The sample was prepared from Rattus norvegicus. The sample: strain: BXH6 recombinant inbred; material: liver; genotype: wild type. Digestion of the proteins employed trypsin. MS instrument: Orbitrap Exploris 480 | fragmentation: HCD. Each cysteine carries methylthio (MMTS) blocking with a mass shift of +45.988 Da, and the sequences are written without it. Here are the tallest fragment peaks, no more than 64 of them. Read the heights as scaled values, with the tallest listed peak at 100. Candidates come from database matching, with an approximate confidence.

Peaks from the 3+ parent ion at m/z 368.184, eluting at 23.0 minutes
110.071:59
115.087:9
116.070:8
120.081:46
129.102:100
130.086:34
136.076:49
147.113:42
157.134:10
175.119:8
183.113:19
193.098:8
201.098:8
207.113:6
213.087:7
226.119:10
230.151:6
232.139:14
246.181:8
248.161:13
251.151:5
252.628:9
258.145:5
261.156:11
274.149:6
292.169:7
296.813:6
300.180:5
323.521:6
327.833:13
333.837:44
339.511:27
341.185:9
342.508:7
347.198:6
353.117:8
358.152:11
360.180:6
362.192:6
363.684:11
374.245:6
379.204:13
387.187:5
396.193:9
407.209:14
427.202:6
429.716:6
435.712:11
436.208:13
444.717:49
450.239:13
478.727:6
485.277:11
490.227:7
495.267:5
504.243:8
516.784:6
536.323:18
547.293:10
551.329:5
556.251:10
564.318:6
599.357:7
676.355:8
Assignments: 147.113: y1 +K | 248.161: y2 +T | 379.204: y3 +M | 450.239: y4 +A | 547.293: y5 +P | 274.149: y5++ | 358.152: b3 +GYH | 556.251: b5 +PT | 478.727: b9++ | 129.102: y1-H2O | 130.086: y1-NH3 | 230.151: y2-H2O | 116.070: y2-NH3++ | 193.098: a2 | 110.071: Imm-H | 136.076: Imm-Y
Candidate: GYHPTPAMTK (very strong, 99%)
Chemical formula: C49H75N13O14S
Theoretical neutral mass: 1101.5277 Da
Bond coverage: 6 of 9
Stretches of unproven order: G1-H3, P4-T5